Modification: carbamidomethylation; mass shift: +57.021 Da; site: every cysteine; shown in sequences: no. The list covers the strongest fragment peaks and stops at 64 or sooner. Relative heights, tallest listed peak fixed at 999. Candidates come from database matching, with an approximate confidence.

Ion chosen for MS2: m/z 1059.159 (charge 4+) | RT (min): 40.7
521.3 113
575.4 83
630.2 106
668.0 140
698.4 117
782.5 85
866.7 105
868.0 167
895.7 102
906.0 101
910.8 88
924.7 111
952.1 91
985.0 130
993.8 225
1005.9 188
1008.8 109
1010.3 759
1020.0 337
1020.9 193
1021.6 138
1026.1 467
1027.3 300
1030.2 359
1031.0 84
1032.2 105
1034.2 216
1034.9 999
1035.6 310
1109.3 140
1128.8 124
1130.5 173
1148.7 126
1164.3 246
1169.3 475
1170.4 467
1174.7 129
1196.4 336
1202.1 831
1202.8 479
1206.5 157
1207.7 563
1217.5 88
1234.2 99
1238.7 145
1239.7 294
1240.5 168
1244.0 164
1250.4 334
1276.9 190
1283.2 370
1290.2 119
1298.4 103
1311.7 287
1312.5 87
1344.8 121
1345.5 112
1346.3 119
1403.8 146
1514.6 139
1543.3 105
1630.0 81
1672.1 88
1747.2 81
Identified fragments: 1034.9 -> precursor-H3PO4⁴⁺; 1169.3 -> y30-H3PO4³⁺ or y29³⁺; 1239.7 -> y31³⁺; 630.2 -> b6; 782.5 -> y14-H3PO4²⁺; 575.4 -> y10²⁺
Candidate peptides: {"MAGQEIPEEGREVEEFS(+79.97)EEEDADDS(+79.97)DDSEAEKQSQK picked at isotope +1": "35%", "MAGQEIPEEGREVEEFS(+79.97)EEEDADDSDDSEAEKQS(+79.97)QK picked at isotope +1": "30%", "MAGQEIPEEGREVEEFS(+79.97)EEEDADDSDDS(+79.97)EAEKQSQK picked at isotope +1": "10%"}
The peaks do not settle the modification site.

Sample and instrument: Taxonomy: Mus musculus. The protease here was trypsin. Data were collected with CID fragmentation on LTQ Orbitrap. The fragment scans are low resolution (about ±0.5 m/z).